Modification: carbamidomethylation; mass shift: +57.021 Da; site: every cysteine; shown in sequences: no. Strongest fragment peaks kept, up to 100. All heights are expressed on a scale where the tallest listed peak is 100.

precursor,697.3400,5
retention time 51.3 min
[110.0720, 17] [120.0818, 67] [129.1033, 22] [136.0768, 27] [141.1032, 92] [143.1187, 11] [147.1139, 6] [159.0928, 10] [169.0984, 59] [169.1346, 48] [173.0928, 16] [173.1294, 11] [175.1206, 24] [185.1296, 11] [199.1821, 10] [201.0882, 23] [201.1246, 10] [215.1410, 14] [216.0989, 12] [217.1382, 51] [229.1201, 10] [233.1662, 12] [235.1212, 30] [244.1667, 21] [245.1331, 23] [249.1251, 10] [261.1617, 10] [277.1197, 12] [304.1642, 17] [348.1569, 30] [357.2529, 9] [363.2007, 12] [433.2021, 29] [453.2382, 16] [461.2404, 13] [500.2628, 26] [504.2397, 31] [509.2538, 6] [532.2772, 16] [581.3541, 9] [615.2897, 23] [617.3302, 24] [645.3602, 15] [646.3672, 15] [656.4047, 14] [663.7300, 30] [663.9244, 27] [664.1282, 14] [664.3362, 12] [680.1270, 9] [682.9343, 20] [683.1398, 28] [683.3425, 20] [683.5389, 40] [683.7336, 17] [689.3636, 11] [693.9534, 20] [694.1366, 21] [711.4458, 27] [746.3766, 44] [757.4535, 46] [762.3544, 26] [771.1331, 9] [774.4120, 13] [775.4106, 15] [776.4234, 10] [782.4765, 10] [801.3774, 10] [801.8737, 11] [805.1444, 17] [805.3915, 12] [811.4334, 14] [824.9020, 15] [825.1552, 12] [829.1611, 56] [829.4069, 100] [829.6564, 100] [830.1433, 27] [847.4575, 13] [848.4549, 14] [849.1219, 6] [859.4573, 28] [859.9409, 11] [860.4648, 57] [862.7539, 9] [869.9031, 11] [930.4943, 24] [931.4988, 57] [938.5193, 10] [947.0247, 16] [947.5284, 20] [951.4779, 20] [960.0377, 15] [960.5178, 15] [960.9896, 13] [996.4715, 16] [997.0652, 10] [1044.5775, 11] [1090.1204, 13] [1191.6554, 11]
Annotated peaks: 175.1206 -> y1 +R; 363.2007 -> y3 +ST; 500.2628 -> y4 +H; 615.2897 -> y5 +D; 762.3544 -> y6 +F; 996.4715 -> y8 +SF; 801.3774 -> y13^2; 869.9031 -> y14^2 +H; 169.0984 -> b2 +AP; 141.1032 -> a2; 110.0720 -> imm H; 120.0818 -> imm F; 801.8737 -> y13^2 iso1
ID: APPHELTEEEKQ[Deamidated]QILHSEEFLSFFDHSTR (low, 40%); alternatively APPHELTEEEKQQ[Deamidated]ILHSEEFLSFFDHSTR (very low, 35%); alternatively APPHELTEEEKQQILHSEEFLSFFDHSTR selected as M+1 (very low, 10%)
Observed mass: 3481.664 Da

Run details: Material from Homo sapiens was analysed. Proteins were proteolysed with trypsin. The peptide ions were fragmented by HCD.